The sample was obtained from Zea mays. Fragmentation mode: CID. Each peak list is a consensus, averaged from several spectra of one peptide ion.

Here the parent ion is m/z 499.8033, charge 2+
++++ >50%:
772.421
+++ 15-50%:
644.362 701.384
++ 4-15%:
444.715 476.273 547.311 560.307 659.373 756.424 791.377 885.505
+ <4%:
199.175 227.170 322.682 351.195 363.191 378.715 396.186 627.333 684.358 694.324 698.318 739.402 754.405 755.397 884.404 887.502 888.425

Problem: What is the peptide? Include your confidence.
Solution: LIAGPALSTR
ID confidence: high
Alternative assignments: -

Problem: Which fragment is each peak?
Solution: 363.191 (y3), 476.273 (y4), 547.311 (y5), 644.362 (y6), 322.682 (y6 2+), 701.384 (y7), 351.195 (y7 2+), 772.421 (y8), 885.505 (y9), 227.170 (b2), 627.333 (y6-NH3), 684.358 (y7-NH3), 754.405 (y8-H2O), 755.397 (y8-NH3), 199.175 (a2)

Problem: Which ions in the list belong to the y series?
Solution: y3, y4, y5, y6, y7, y8 and y9.